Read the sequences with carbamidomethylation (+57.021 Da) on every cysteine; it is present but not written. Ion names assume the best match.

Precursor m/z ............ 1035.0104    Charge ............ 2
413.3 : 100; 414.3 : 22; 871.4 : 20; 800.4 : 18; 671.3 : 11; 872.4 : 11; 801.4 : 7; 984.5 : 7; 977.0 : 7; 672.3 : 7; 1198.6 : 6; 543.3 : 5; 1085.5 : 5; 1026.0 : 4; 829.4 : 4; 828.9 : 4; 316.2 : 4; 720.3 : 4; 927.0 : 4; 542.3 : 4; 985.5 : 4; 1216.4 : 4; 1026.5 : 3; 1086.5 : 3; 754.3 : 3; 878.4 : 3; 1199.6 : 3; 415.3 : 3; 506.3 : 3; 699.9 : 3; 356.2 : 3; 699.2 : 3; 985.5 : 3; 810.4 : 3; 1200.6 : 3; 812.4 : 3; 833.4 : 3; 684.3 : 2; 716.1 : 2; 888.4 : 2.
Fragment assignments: 316.2 is y3 +PTV, 413.3 is y4 +P, 542.3 is y5 +E, 671.3 is y6 +E, 800.4 is y7 +E, 871.4 is y8 +A, 1085.5 is b9, 1198.6 is b10 +I, 829.4 is a7, 1026.0 is p-H2O²⁺, 414.3 is y4+i, 801.4 is y7+i, 872.4 is y8+i, 1086.5 is b9+i, 1199.6 is b10+i
Call: TEEVLEREVIAEEEPPTV, 90%
Calculated mass: 2068.0212 Da; From protein: A-kinase anchor protein 12 (AKAP12, Q02952); Location: 933-950; Organism: Homo sapiens; Measured neutral mass: 2068.006 Da; Specificity: one end was not made by the enzyme; Residues whose order the peaks leave open: T1-V9, P16-V18

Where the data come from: Species of origin: Homo sapiens. The sample was digested using chymotrypsin. The mass spectrometer used for acquisition was timsTOF Pro 2. The fragment scans are low resolution (about ±0.5 m/z).